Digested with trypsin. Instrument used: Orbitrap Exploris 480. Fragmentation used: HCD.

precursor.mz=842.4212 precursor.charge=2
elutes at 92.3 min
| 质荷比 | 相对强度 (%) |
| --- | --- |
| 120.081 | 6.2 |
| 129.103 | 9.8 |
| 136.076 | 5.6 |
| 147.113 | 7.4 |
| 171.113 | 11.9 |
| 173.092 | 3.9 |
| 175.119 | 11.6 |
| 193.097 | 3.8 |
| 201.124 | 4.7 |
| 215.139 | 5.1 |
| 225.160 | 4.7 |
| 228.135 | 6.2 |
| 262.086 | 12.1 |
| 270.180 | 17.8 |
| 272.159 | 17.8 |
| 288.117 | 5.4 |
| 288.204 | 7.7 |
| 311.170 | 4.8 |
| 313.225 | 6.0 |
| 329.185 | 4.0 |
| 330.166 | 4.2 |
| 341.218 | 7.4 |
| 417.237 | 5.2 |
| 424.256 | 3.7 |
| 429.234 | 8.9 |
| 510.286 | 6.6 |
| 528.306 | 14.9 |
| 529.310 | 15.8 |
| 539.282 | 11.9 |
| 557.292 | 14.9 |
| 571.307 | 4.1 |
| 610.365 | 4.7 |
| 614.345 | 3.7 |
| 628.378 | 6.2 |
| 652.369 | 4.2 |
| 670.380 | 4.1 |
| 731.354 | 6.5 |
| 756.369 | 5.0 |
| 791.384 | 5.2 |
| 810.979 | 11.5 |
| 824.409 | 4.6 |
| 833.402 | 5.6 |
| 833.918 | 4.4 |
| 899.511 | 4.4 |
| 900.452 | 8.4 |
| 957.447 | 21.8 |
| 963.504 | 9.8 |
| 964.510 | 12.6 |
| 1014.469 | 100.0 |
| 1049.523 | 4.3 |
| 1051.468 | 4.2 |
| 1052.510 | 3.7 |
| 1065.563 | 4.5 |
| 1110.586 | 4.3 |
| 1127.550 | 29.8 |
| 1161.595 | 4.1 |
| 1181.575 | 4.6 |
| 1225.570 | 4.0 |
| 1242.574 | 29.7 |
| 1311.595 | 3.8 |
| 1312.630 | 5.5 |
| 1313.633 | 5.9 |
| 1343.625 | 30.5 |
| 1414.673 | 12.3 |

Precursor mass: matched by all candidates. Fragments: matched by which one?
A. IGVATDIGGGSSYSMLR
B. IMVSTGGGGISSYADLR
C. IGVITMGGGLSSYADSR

Selected: A, IGVATDIGGGSSYSMLR. Matched b and y ions: 14 for A, 2 for B and 5 for C.

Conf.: firm
What each peak is: 136.076 [imm Y], 171.113 [b2], 173.092 [int. AT], 175.119 [y1], 228.135 [int. GVA], 270.180 [b3], 272.159 [int. VAT], 288.117 [int. ATD], 288.204 [y2], 313.225 [a4], 329.185 [int. GVAT], 330.166 [int. TDI], 341.218 [b4], 424.256 [b5-H2O], 539.282 [b6-H2O], 557.292 [b6], 652.369 [b7-H2O], 670.380 [b7], 756.369 [y6], 833.918 [p-NH3²⁺], 957.447 [y9], 1014.469 [y10], 1127.550 [y11], 1242.574 [y12], 1343.625 [y13], 1414.673 [y14]